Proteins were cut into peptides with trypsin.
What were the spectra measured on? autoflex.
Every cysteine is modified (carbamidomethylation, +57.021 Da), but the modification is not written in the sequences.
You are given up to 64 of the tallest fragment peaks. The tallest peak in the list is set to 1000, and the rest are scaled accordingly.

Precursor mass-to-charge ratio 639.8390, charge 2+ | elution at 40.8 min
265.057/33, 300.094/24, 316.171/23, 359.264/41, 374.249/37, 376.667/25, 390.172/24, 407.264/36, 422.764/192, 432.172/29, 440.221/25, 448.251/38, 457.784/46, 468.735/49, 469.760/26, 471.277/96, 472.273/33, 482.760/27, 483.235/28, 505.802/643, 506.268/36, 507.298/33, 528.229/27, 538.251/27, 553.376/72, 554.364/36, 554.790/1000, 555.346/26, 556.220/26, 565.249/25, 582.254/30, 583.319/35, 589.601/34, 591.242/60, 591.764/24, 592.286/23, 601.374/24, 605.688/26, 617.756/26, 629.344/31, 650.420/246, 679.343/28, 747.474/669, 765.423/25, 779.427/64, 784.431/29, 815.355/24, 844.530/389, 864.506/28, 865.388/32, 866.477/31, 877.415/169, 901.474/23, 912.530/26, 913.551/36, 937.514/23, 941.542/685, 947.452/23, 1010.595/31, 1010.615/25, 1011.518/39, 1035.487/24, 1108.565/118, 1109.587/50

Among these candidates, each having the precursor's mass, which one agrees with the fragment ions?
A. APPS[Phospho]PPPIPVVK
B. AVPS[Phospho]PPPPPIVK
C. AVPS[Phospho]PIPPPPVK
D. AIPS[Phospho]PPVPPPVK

Candidate B.

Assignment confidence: firm
Ions assigned: 265.057 int. PS[Phospho], 359.264 y3, 374.249 y7^2, 407.264 int. PPIV, 422.764 y8^2, 505.802 y10-98^2, 506.268 y9^2, 553.376 y5, 554.790 y10^2, 555.346 y11-98^2, 650.420 y6, 747.474 y7, 844.530 y8, 913.551 y9-98, 1010.595 y10-98, 1011.518 y9, 1108.565 y10